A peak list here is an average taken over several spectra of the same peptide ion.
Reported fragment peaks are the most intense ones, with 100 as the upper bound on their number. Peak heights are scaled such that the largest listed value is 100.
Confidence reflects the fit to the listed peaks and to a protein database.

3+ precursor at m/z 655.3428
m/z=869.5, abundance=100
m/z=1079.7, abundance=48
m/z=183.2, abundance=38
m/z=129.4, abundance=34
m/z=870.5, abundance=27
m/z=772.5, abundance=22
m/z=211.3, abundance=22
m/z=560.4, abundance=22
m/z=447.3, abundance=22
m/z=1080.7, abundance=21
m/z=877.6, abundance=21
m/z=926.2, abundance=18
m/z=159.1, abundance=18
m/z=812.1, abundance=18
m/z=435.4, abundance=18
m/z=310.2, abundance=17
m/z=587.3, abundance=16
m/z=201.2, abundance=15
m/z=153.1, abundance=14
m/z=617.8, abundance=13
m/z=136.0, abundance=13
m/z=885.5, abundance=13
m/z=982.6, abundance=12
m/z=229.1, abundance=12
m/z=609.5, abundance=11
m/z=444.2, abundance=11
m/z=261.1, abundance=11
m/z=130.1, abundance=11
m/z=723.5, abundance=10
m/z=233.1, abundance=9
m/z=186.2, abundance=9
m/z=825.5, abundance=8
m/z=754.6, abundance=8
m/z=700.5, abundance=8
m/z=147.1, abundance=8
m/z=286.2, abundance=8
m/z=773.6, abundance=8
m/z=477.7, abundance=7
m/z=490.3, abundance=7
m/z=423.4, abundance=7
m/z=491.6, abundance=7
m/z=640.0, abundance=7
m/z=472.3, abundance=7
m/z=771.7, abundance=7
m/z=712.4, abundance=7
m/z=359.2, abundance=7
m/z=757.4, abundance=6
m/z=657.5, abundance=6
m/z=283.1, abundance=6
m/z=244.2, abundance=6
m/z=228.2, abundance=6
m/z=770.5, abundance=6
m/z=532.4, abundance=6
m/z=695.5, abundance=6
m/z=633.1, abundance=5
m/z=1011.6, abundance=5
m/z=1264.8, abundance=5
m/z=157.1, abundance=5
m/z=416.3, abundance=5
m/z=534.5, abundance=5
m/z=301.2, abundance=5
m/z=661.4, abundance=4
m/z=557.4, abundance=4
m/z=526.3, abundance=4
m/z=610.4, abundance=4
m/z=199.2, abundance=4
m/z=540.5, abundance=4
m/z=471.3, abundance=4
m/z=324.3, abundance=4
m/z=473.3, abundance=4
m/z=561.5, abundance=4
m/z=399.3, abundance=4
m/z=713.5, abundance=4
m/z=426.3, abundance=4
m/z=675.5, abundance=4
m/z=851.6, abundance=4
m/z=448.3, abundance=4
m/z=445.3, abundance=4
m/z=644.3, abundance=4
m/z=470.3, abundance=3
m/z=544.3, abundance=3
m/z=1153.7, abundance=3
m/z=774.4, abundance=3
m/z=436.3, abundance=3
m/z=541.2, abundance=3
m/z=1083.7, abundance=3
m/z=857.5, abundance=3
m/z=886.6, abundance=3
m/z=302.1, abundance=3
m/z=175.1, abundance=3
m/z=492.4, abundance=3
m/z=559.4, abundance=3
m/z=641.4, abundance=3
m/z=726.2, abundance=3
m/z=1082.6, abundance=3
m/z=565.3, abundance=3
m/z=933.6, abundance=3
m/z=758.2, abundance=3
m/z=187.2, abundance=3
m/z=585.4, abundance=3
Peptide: LPMGWDGKPIPYWLYK [99%]
Molecular formula: C98H138N20O21S
Explained intensity: 55%
Bond coverage: 15 of 15
Identified fragments:
| m/z | ion |
|---|---|
| 130.1 | y1-NH3 |
| 147.1 | y1 |
| 159.1 | imm. W |
| 183.2 | a2 |
| 211.3 | b2 |
| 310.2 | y2 |
| 399.3 | b4 |
| 423.4 | y3 |
| 435.4 | y6(2+) |
| 540.5 | y8(2+) |
| 585.4 | b5 |
| 609.5 | y4 |
| 610.4 | y4 13C |
| 617.8 | y15(3+) |
| 633.1 | y10(2+) |
| 700.5 | b6 |
| 754.6 | y5-H2O |
| 757.4 | b7 |
| 758.2 | b7 13C |
| 771.7 | b13(2+) |
| 772.5 | y5 |
| 773.6 | y5 13C |
| 812.1 | y13(2+) |
| 851.6 | y6-H2O |
| 869.5 | y6 |
| 870.5 | y6 13C |
| 877.6 | y14(2+) |
| 885.5 | b8 |
| 886.6 | b8 13C |
| 926.2 | y15(2+) |
| 982.6 | y7 |
| 1079.7 | y8 |
| 1080.7 | y8 13C |
| 1264.8 | y10 |

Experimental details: Species: Zea mays. The method of fragmentation was HCD. Fragment m/z values are accurate only to about 0.5.